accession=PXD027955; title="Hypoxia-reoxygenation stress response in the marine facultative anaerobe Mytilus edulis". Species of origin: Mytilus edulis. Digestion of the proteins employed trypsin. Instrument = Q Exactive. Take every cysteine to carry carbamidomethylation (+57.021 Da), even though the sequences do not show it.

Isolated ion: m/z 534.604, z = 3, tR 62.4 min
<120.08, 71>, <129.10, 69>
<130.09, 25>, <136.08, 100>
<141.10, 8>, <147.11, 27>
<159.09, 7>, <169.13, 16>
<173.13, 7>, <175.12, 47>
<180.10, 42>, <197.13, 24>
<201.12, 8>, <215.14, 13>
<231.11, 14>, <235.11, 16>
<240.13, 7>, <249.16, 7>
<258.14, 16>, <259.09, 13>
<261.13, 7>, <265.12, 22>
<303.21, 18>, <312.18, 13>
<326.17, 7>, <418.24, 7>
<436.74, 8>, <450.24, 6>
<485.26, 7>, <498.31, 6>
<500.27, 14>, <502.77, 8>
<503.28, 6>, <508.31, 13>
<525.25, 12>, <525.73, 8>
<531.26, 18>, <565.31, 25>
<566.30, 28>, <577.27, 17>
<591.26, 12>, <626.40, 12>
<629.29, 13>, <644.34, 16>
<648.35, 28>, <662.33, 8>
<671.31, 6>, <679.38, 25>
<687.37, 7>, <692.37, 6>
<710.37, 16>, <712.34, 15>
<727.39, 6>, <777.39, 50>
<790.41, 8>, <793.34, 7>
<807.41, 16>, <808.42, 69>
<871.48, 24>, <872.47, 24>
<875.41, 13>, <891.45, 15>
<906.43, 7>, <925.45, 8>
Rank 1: KEELLNYM[+15.9949]FDRK
Match confidence: firm
Alternatives: none found
Molecular formula: C71H112N18O22S
Monoisotopic mass: 1600.7919 Da
Matched intensity: 39%
Organism: Mytilus edulis
Order not fixed by the main ion series: K1-E2, E3-L4, L5-N6
Annotated peaks: y_1 147.11; y_2 303.21; y_3 418.24; y_4 565.31; y_5 712.34; y_6 875.41; b_2 258.14; b_4 500.27; b_6 727.39; y_1-H2O 129.10; y_1-NH3 130.09; y_5-CH4SO 648.35; y_7-CH4SO 925.45; b_2-H2O 240.13; b_6-NH3 710.37; int. EELL 485.26; imm(F) 120.08; imm(Y) 136.08